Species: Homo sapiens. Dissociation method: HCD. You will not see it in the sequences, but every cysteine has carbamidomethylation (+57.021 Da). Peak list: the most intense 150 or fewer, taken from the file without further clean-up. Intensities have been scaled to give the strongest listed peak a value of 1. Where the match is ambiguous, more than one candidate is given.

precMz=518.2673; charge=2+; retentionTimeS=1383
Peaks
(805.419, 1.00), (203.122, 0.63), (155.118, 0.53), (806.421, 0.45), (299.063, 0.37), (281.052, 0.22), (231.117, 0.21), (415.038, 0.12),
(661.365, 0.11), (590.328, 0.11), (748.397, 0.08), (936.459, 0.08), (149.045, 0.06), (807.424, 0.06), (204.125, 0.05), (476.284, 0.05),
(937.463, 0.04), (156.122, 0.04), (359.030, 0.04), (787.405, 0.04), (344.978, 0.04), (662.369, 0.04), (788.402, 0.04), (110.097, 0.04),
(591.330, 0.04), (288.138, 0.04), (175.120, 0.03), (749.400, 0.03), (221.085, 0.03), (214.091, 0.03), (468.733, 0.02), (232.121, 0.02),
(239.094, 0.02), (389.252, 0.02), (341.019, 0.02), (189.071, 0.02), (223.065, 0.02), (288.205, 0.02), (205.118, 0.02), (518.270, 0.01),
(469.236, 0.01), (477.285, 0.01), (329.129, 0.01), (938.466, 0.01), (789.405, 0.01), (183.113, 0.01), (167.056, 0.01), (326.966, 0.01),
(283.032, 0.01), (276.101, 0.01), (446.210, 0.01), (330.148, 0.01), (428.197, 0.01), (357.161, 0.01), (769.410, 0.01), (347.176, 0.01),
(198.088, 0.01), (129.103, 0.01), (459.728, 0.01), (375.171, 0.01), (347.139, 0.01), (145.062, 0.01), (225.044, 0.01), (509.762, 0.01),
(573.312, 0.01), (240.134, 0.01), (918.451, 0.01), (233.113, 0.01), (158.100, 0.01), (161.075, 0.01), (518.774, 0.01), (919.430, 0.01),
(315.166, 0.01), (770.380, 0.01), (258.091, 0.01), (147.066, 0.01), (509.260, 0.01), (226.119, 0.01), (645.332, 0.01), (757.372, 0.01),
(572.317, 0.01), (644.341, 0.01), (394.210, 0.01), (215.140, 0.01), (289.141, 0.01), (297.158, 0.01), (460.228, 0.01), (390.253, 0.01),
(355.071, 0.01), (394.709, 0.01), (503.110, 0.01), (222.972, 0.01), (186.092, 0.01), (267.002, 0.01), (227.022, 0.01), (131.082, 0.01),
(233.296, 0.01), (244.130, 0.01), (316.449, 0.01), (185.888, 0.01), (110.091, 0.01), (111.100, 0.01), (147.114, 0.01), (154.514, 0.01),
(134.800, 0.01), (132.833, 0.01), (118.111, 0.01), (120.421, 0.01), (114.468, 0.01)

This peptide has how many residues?
The peptide is 10 residues long.

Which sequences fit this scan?
VMGSANSTLR [99%]

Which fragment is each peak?
175.120 y1, 288.205 y2, 389.252 y3, 476.284 y4, 590.328 y5, 661.365 y6, 748.397 y7, 805.419 y8, 936.459 y9, 468.733 y9 2+, 231.117 b2, 288.138 b3, 375.171 b4, 446.210 b5, 572.317 y5-H2O, 644.341 y6-NH3, 787.405 y8-H2O, 394.210 y8-H2O 2+, 918.451 y9-H2O, 919.430 y9-NH3, 459.728 y9-H2O 2+, 357.161 b4-H2O, 428.197 b5-H2O, 203.122 a2, 347.176 a4, 509.260 p-H2O 2+, 518.270 p 2+, 145.062 internal GS, 161.075 internal MG-CO, 189.071 internal MG, 215.140 internal TL, 258.091 internal MGS-H2O, 276.101 internal MGS, 347.139 internal MGSA, 204.125 a2 isotope, 232.121 b2 isotope, 289.141 b3 isotope, 390.253 y3 isotope, 394.709 y8-H2O 2+ isotope, 460.228 y9-H2O 2+ isotope, 469.236 y9 2+ isotope, 477.285 y4 isotope, 509.762 p-H2O 2+ isotope, 518.774 p 2+ isotope, 591.330 y5 isotope, 662.369 y6 isotope, 749.400 y7 isotope, 788.402 y8-H2O isotope, 789.405 y8-H2O 2nd isotope, 806.421 y8 isotope, 807.424 y8 2nd isotope, 937.463 y9 isotope, 938.466 y9 2nd isotope

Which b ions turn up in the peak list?
b2, b3, b4 and b5.